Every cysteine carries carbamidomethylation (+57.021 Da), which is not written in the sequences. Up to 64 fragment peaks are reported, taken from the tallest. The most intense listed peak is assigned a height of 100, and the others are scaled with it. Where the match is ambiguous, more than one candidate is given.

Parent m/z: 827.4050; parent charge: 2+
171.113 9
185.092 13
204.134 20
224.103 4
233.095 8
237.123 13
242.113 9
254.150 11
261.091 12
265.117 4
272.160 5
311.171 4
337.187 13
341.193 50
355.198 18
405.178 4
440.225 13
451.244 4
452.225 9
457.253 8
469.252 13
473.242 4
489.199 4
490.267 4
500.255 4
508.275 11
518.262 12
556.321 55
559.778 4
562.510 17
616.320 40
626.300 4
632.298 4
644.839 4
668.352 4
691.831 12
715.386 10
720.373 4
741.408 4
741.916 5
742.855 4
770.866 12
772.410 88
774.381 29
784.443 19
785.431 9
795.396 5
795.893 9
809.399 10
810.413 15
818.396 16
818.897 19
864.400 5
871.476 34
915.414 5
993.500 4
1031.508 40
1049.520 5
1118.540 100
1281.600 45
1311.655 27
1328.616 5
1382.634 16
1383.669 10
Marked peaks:
y(2) 204.134
y(3) 341.193
y(4) 469.252
y(5) 616.320
y(6) 715.386
y(7) 772.410
y(8) 871.476
y(9) 1031.508
y(10) 1118.540
y(10)++ 559.778
y(11) 1281.600
y(12)++ 691.831
y(14)++ 770.866
b(2) 171.113
b(3) 272.160
y(4)-H2O 451.244
y(4)-NH3 452.225
y(11)-H2O++ 632.298
b(3)-H2O 254.150
b(4)-H2O 355.198
b(5)-H2O 518.262
b(8)-H2O 864.400
precursor-H2O++ 818.396
precursor-NH3++ 818.897
TY-CO internal 237.123
TY internal 265.117
Peptide matches: {"LGTTYSCVGVFQHGK": "near certain"}
Mods: only the fixed ones
Monoisotopic mass: 1652.7981 Da
Precursor error: -1.6 ppm
Bond coverage: 13 of 14
Order not shown by the fragments: G14-K15

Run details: The sample was obtained from Homo sapiens. Experimental condition: strain: NB4; material: cells; medium: RPMI-1640; method: label-free nanoLC-MS/MS, Q Exactive, Top10 HCD. Fragmentation was carried out by HCD.